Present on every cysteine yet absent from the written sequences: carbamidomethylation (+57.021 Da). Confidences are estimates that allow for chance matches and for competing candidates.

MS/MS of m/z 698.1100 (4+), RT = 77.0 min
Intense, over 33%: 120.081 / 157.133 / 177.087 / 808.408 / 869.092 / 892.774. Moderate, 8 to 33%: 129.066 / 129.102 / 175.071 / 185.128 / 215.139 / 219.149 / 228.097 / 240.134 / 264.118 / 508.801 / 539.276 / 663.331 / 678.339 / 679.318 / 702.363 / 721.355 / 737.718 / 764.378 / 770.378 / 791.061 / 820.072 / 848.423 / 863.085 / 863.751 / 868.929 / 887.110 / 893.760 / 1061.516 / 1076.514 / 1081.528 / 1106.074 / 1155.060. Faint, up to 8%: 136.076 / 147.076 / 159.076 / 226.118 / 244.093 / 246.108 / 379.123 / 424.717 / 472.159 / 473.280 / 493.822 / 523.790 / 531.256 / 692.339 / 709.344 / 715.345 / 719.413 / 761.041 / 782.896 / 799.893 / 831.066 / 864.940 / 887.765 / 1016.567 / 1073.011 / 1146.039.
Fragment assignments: y8++ at 523.790, y11++ at 702.363, y13++ at 808.408, y13+++ at 539.276, y18++ at 1106.074, y18+++ at 737.718, y19+++ at 791.061, y20+++ at 820.072, y21+++ at 869.092, y22+++ at 892.774, b2+ at 185.128, b9+ at 1061.516, b9++ at 531.256, y1-H2O+ at 129.102, y13-NH3++ at 799.893, a2+ at 157.133, internal PQ at 226.118, internal EN at 244.093, Imm-F at 120.081
Sequence: IAFSCPQKELPDLEDLMKRENQK
Conf.: high
Molecular formula: C120H197N33O39S2 | Calculated mass: 2788.3888 Da | Mass error: +7.9 ppm | Matched intensity: 53% | Backbone bonds with an ion: 9 of 22 | Source protein: Glyoxalase domain-containing protein 4 (GLOD4, Q9HC38) | Location: 217-239 | Protein's organism: Homo sapiens | Order taken from the database: P6-E9, P11-D12, L13-D15, L16-K23

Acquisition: The biological material was derived from Homo sapiens. Digest: trypsin. Ions fragmented via HCD.